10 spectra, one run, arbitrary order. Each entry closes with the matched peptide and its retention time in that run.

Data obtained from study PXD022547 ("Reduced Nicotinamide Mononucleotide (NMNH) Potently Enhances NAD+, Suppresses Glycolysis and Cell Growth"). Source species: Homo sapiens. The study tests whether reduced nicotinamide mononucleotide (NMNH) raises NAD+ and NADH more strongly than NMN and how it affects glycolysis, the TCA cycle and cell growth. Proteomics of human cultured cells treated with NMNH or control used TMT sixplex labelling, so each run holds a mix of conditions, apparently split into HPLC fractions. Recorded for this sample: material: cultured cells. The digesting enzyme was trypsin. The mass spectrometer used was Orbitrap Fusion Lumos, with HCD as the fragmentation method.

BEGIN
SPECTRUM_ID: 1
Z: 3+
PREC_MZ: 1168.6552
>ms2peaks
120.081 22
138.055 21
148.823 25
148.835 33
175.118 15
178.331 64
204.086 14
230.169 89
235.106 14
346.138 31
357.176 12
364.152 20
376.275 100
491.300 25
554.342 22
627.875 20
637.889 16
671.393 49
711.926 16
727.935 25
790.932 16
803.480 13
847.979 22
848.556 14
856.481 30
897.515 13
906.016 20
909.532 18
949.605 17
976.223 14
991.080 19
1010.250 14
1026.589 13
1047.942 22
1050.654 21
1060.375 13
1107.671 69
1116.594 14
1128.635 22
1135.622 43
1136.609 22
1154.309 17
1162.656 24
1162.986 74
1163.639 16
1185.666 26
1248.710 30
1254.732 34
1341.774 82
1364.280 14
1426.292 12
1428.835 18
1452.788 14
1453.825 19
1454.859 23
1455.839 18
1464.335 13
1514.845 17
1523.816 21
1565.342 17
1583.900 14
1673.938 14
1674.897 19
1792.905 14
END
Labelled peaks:
mz,ion
376.275,y1
491.300,y2
848.556,y3
949.605,y4
1050.654,y5
1107.671,y6
554.342,y6(2+)
1254.732,y7
627.875,y7(2+)
1341.774,y8
671.393,y8(2+)
1454.859,y9
727.935,y9(2+)
1583.900,y10
856.481,y11(2+)
906.016,y12(2+)
991.080,y14(2+)
1026.589,y15(2+)
1128.635,y17(2+)
235.106,b2
364.152,b3
1135.622,b8
1248.710,b9
1452.788,b11
1523.816,b12
790.932,b13(2+)
847.979,y11-NH3(2+)
897.515,y12-NH3(2+)
346.138,b3-H2O
1116.594,b19-H2O(2+)
1162.656,p-H2O(3+)
1162.986,p-NH3(3+)
357.176,int. VQE
120.081,F immonium
230.169,intact tag
Candidate: FSELTAEK(+229.16)LGFAGLVQEISFGTTK(+229.16)DK(+229.16) (very strong, 99%)
RT: 93.2 min

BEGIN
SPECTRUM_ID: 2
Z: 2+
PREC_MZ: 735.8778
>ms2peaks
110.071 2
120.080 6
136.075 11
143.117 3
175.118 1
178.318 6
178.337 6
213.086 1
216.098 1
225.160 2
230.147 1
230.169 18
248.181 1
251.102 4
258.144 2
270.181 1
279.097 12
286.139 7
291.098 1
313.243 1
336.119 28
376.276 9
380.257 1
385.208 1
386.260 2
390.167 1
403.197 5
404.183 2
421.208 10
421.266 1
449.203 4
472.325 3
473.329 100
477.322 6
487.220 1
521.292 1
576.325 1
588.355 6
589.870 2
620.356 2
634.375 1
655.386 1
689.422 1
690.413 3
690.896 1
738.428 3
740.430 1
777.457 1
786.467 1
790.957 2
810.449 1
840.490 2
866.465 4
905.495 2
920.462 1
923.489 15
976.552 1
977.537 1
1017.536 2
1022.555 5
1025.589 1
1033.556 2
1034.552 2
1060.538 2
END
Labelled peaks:
mz,ion
376.276,y1
473.329,y2
588.355,y3
866.465,y5
923.489,y6
1022.555,y7
279.097,b2
336.119,b3
449.203,b4
251.102,a2
421.208,a4
213.086,int. DP
270.181,int. GLV
286.139,int. DGL
385.208,int. DGLV
120.080,F immonium
136.075,Y immonium
230.169,intact tag
Candidate: YDGLVGMFDPK(+229.16) (very strong, 99%)
RT: 71.8 min

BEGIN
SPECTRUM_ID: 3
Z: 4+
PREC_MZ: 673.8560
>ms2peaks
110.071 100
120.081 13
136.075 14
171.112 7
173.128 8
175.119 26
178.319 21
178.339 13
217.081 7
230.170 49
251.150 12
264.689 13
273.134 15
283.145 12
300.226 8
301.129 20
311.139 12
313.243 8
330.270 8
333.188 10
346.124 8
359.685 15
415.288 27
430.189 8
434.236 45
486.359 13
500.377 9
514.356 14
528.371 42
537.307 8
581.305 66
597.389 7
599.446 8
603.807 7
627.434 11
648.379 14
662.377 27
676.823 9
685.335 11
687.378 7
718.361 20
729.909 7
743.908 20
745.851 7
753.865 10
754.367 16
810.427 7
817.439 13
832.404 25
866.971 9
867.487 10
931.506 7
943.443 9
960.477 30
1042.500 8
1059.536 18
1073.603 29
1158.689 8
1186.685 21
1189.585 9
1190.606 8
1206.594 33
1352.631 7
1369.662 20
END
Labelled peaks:
mz,ion
175.119,y1
333.188,y3
434.236,y4
581.305,y5
718.361,y6
359.685,y6(2+)
832.404,y7
1059.536,y9
1206.594,y10
603.807,y10(2+)
1369.662,y11
685.335,y11(2+)
753.865,y12(2+)
171.112,b2
528.371,b3
264.689,b3(2+)
627.434,b4
1073.603,b8
537.307,b8(2+)
1186.685,b9
662.377,b10(2+)
743.908,b11(2+)
817.439,b12(2+)
866.971,b13(2+)
943.443,y8-NH3
1042.500,y9-NH3
1189.585,y10-NH3
1352.631,y11-NH3
676.823,y11-NH3(2+)
500.377,a3
599.446,a4
1158.689,a9
217.081,int. SE
251.150,int. LH
273.134,int. HY-CO
283.145,int. YF-CO
301.129,int. HY
311.139,int. YF
346.124,int. SEE
415.288,int. GK(+229.16)
514.356,int. GK(+229.16)V
110.071,H immonium
120.081,F immonium
136.075,Y immonium
230.170,intact tag
754.367,y12(2+) iso1
Candidate: IGK(+229.16)VTSEELHYFVQNHFTSAR (very strong, 99%)
RT: 51.9 min

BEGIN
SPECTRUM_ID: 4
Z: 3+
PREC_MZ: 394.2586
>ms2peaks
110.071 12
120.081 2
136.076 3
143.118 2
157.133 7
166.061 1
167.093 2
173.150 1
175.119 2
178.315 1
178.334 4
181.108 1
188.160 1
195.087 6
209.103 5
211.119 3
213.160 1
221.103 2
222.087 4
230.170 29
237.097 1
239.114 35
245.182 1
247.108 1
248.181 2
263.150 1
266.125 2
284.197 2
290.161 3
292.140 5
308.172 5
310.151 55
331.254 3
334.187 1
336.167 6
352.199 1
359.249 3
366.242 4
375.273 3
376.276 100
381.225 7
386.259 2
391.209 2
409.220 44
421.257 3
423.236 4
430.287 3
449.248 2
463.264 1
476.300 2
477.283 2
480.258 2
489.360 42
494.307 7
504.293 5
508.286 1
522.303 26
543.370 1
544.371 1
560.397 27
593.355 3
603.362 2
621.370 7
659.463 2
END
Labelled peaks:
mz,ion
376.276,y1
489.360,y2
245.182,y2(2+)
560.397,y3
659.463,y4
239.114,b2
310.151,b3
409.220,b4
522.303,b5
621.370,b6
359.249,y1-NH3
543.370,y3-NH3
221.103,b2-H2O
292.140,b3-H2O
391.209,b4-H2O
504.293,b5-H2O
603.362,b6-H2O
211.119,a2
381.225,a4
494.307,a5
181.108,int. HA-CO
209.103,int. HA
213.160,int. VL
284.197,int. AVL
308.172,int. HAV
421.257,int. HAVL
110.071,H immonium
230.170,intact tag
Candidate: THAVLVALK(+229.16) (very strong, 99%)
RT: 35.2 min

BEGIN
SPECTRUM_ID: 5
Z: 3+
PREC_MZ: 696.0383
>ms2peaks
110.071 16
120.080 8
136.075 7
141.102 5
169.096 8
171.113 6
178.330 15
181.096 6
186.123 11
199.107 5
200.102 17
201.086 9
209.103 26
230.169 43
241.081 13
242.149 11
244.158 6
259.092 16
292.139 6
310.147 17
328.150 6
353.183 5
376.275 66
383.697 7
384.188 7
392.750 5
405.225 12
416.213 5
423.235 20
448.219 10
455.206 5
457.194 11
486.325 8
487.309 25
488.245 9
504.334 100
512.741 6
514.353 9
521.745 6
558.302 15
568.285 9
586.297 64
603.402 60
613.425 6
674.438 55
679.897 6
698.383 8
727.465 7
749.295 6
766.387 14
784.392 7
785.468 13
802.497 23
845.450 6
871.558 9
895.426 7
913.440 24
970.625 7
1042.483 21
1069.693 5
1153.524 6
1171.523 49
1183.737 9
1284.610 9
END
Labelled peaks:
mz,ion
376.275,y1
504.334,y2
603.402,y3
674.438,y4
802.497,y5
209.103,b2
310.147,b3
423.235,b4
586.297,b5
784.392,b7
913.440,b8
1042.483,b9
521.745,b9(2+)
1171.523,b10
1284.610,b11
486.325,y2-H2O
487.309,y2-NH3
244.158,y2-NH3(2+)
785.468,y5-NH3
292.139,b3-H2O
405.225,b4-H2O
568.285,b5-H2O
766.387,b7-H2O
383.697,b7-H2O(2+)
895.426,b8-H2O
448.219,b8-H2O(2+)
512.741,b9-H2O(2+)
1153.524,b10-H2O
558.302,a5
171.113,int. AV
181.096,int. PT-H2O
199.107,int. PT
200.102,int. QA
241.081,int. EE-H2O
242.149,int. LQ
259.092,int. EE
328.150,int. PTE
457.194,int. PTEE
110.071,H immonium
136.075,Y immonium
230.169,intact tag
Candidate: HATIYPTEEELQAVQK(+229.16) (very strong, 99%)
RT: 48.2 min

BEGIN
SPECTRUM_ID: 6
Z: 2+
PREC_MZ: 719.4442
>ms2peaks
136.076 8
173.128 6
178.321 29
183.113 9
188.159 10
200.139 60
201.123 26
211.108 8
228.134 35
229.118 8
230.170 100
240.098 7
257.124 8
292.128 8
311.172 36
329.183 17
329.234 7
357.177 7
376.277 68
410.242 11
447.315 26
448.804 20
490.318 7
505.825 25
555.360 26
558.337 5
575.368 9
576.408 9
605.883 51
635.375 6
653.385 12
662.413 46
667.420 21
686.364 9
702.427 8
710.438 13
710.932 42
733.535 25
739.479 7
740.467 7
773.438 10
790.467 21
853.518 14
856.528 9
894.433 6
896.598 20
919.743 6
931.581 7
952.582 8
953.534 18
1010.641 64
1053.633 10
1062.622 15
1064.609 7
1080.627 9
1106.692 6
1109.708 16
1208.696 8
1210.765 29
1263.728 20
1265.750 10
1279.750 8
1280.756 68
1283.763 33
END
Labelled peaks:
mz,ion
376.277,y1
733.535,y2
896.598,y3
1010.641,y4
505.825,y4(2+)
1109.708,y5
555.360,y5(2+)
1210.765,y6
605.883,y6(2+)
228.134,b2
329.183,b3
1062.622,b7
211.108,b2-NH3
311.172,b3-H2O
410.242,b4-H2O
200.139,a2
710.438,p-H2O(2+)
710.932,p-NH3(2+)
173.128,int. TV-CO
183.113,int. TV-H2O
201.123,int. TV
635.375,int. NYK(+229.16)
136.076,Y immonium
230.170,intact tag
Candidate: NLTVNYK(+229.16)K(+229.16) (very strong, 99%)
RT: 31.7 min

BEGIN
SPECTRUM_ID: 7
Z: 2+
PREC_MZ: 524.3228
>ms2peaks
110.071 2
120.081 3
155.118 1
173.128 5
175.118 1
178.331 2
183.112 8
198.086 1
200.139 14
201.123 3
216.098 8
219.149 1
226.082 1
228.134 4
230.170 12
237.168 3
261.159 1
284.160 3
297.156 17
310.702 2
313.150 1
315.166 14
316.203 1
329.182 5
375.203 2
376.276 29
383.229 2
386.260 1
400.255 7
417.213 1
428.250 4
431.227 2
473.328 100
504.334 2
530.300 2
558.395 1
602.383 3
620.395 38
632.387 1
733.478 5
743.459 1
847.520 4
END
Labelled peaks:
mz,ion
376.276,y1
473.328,y2
620.395,y3
733.478,y4
847.520,y5
201.123,b2
315.166,b3
428.250,b4
602.383,y3-H2O
183.112,b2-H2O
297.156,b3-H2O
173.128,a2
400.255,a4
198.086,int. TN-H2O
200.139,int. NI-CO
216.098,int. TN
228.134,int. NI
261.159,int. IF
329.182,int. TNI
375.203,int. NIF
120.081,F immonium
230.170,intact tag
Candidate: VTNIFPK(+229.16) (very strong, 99%)
RT: 40.4 min

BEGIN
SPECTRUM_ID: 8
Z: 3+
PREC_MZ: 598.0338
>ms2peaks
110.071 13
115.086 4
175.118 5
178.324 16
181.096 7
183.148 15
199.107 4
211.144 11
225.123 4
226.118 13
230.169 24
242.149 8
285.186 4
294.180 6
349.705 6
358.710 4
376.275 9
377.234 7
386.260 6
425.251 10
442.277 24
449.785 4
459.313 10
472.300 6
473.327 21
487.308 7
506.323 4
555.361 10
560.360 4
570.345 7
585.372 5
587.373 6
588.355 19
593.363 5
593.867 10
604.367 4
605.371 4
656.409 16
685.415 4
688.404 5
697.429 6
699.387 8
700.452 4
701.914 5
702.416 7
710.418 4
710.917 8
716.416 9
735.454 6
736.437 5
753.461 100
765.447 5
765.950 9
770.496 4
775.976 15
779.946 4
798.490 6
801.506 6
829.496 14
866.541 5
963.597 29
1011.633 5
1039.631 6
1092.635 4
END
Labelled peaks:
mz,ion
175.118,y1
442.277,y4
555.361,y5
656.409,y6
753.461,y7
377.234,y7(2+)
866.541,y8
963.597,y9
1092.635,y10
775.976,y12(2+)
242.149,b2
700.452,b4
829.496,b5
1039.631,b7
425.251,y4-NH3
735.454,y7-H2O
736.437,y7-NH3
225.123,b2-NH3
801.506,a5
1011.633,a7
181.096,int. PT-H2O
183.148,int. PL-CO
199.107,int. PT
211.144,int. PL
459.313,int. TK(+229.16)
487.308,int. K(+229.16)E
570.345,int. TK(+229.16)E-H2O
587.373,int. QTK(+229.16)
588.355,int. TK(+229.16)E
716.416,int. QTK(+229.16)E
230.169,intact tag
Candidate: IQTK(+229.16)EPLPTLPLGR (very strong, 99%)
RT: 53.3 min

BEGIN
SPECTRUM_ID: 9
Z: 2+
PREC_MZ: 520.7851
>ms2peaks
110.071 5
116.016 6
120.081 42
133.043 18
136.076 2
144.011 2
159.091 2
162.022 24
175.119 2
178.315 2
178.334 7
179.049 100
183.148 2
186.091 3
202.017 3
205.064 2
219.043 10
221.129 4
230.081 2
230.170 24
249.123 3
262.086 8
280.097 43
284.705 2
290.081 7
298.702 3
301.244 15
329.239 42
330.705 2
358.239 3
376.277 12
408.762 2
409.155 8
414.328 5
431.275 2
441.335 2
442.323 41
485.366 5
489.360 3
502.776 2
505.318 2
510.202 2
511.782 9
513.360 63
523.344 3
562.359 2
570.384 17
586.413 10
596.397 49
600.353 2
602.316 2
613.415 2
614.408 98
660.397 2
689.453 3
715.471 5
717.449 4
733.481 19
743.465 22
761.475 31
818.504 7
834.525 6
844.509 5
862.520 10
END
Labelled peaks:
mz,ion
179.049,y1
280.097,y2
329.239,b1
442.323,b2
513.360,b3
614.408,b4
761.475,b5
862.520,b6
262.086,y2-H2O
409.155,y3-H2O
510.202,y4-H2O
596.397,b4-H2O
743.465,b5-H2O
844.509,b6-H2O
301.244,a1
414.328,a2
485.366,a3
586.413,a4
733.481,a5
834.525,a6
511.782,p-H2O(2+)
221.129,int. TF-CO
249.123,int. TF
120.081,F immonium
133.043,C(cam) immonium
230.170,intact tag
Candidate: (+229.16)-VIATFTC(+57.02) (very strong, 99%)
RT: 67.5 min

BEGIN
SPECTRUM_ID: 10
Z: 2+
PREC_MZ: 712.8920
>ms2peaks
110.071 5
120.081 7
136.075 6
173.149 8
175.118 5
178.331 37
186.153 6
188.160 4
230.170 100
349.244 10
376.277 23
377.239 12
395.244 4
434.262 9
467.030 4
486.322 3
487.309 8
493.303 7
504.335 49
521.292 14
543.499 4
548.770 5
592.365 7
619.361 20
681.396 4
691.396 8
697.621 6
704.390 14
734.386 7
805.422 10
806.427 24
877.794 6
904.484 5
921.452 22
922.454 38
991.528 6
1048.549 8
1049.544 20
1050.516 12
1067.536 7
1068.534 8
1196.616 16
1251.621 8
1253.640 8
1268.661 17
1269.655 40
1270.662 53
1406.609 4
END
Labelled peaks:
mz,ion
376.277,y1
504.335,y2
619.361,y3
734.386,y4
805.422,y5
991.528,y7
1048.549,y8
377.239,b1
434.262,b2
521.292,b3
691.396,b5
806.427,b6
921.452,b7
486.322,y2-H2O
487.309,y2-NH3
349.244,a1
493.303,a3
120.081,F immonium
230.170,intact tag
Candidate: (+229.16)-FGSVADDQK(+229.16) (very strong, 99%)
RT: 40.8 min